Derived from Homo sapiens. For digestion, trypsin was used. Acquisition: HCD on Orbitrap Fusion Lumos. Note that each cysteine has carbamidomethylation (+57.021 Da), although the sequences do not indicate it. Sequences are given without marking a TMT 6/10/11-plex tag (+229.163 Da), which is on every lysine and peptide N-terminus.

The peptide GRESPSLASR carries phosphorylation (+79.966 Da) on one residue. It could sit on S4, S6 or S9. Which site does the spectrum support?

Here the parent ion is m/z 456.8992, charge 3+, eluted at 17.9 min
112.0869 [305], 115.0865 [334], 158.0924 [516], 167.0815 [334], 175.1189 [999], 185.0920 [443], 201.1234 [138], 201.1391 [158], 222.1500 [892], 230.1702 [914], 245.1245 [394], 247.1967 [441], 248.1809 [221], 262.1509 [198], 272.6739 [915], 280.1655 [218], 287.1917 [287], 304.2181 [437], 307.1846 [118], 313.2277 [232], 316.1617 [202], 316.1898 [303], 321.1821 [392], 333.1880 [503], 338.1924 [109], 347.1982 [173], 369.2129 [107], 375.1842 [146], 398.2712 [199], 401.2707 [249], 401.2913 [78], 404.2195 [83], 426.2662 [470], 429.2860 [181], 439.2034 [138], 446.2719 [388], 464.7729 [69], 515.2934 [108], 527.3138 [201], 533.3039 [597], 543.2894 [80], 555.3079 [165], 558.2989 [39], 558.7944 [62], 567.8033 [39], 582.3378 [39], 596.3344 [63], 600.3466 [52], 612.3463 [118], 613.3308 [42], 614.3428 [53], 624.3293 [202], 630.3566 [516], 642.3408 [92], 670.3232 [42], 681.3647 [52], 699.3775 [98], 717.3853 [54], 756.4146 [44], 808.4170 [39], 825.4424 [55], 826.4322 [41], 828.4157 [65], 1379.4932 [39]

The site is S4, that is, GRES[+79.9663]PSLASR. The assignment to S4 agrees with y5 at 533.3039 and y6 at 630.3566, while the assignment to S6 does not. Take y3 at 333.1880, y5 at 533.3039 and y6 at 630.3566: this evidence fits S4 and not S9.

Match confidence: 0.99
Assigned peaks:
112.0869 → immonium R-NH3
158.0924 → y1-NH3
167.0815 → internal-PS-H2O
175.1189 → y1
185.0920 → internal-PS
201.1234 → internal-SL
222.1500 → b2++
230.1702 → whole tag
245.1245 → y2-NH3
262.1509 → y2
287.1917 → b1
316.1617 → y3-NH3
321.1821 → b4-H3PO4++
333.1880 → y3
369.2129 → internal-PSLA
426.2662 → b2-NH3
446.2719 → y4
515.2934 → y5-H2O
533.3039 → y5
555.3079 → b3-NH3
612.3463 → y6-H2O
613.3308 → y6-NH3
630.3566 → y6
699.3775 → y7-H3PO4
825.4424 → b6-H3PO4
828.4157 → y8-H3PO4